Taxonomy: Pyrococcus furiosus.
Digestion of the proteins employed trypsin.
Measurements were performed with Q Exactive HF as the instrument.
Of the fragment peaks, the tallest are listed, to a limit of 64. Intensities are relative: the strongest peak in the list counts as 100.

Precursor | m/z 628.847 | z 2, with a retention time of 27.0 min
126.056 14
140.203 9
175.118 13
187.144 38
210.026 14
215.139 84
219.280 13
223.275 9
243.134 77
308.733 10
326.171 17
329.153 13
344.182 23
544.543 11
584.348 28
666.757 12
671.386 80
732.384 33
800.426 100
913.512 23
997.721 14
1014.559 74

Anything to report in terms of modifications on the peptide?
Negative.

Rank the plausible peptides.
IETIESPNVVR (very strong, 99%)

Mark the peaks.
y1 at 175.118, a2 at 215.139, b2 at 243.134, b3-H2O at 326.171, b3 at 344.182, y5 at 584.348, y6 at 671.386, y7 at 800.426, y8 at 913.512, y9 at 1014.559

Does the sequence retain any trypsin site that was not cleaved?
No site was missed.

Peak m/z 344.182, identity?
You are looking at b3 at m/z 344.182, which corresponds to the first 3 residues (IET), charge 1+.